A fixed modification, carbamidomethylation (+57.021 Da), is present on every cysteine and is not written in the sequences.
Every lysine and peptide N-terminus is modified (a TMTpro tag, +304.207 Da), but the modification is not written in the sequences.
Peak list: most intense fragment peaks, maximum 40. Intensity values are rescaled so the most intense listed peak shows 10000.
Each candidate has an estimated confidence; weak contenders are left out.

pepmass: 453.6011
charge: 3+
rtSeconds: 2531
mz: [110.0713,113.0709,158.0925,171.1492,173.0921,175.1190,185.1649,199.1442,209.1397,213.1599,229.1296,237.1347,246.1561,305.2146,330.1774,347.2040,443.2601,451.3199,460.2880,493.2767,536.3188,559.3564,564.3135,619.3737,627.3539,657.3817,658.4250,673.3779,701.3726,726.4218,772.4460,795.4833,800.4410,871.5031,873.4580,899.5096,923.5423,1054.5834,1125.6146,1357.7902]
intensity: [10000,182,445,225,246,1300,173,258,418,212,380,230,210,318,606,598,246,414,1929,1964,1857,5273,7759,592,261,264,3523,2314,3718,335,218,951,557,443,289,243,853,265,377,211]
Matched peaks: 175.1190 = y1 +R, 246.1561 = y2 +A, 347.2040 = y3 +T, 460.2880 = y4 +L, 559.3564 = y5 +V, 658.4250 = y6 +V, 795.4833 = y7 +H, 923.5423 = y9 +GA, 493.2767 = b2 +MG, 564.3135 = b3 +A, 701.3726 = b4 +H, 800.4410 = b5 +V, 899.5096 = b6 +V, 158.0925 = y1-NH3, 229.1296 = y2-NH3, 330.1774 = y3-NH3, 443.2601 = y4-NH3, 536.3188 = a3, 673.3779 = a4, 772.4460 = a5, 171.1492 = int(VV-CO), 173.0921 = int(TA), 185.1649 = int(VL-CO), 199.1442 = int(VV), 209.1397 = int(HV-CO), 213.1599 = int(VL), 237.1347 = int(HV), 110.0713 = Imm-H, 305.2146 = cleaved tag
Sequences that fit:
1) MGAHVVLTAR: 99%
Calculated monoisotopic mass: 1357.7825 Da | Error: -0.7 ppm | Matched intensity: 93% | Measured neutral mass: 1357.781 Da

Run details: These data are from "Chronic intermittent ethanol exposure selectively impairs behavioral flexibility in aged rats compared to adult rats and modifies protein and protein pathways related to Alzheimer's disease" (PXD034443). The sample analysed here came from Rattus norvegicus. The proteins were cleaved with trypsin. What were the spectra measured on? Q Exactive HF.